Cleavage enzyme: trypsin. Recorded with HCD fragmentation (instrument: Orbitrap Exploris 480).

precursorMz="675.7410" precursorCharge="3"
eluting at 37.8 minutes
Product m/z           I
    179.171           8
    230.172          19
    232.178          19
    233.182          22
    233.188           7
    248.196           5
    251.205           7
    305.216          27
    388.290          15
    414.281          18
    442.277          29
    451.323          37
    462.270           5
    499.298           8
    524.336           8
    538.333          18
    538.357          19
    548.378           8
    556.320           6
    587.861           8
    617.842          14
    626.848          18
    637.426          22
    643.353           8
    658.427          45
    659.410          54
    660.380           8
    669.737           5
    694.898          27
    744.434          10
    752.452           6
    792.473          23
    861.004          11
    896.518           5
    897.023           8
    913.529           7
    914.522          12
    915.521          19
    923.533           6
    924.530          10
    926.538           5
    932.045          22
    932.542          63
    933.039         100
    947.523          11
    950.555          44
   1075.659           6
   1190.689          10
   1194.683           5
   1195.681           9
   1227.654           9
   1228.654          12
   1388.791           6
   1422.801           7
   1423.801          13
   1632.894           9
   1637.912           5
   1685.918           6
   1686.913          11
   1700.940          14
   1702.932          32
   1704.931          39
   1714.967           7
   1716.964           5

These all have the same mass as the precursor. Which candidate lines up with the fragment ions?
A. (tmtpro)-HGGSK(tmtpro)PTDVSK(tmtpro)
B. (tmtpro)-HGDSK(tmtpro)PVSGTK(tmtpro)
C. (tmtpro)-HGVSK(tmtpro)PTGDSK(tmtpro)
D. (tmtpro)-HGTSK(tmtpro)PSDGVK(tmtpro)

A.

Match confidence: very high, 99%
Fragment assignments:
305.216  tag ion
414.281  a1
442.277  b1
451.323  y1
499.298  b2
538.333  b5 2+
538.357  y2
556.320  b3
637.426  y3
643.353  b4
669.737  p-H2O 3+
694.898  b8 2+
744.434  b9 2+
752.452  y4
792.473  y10 2+
932.542  y6-H2O
950.555  y6
1075.659  b5
1388.791  b8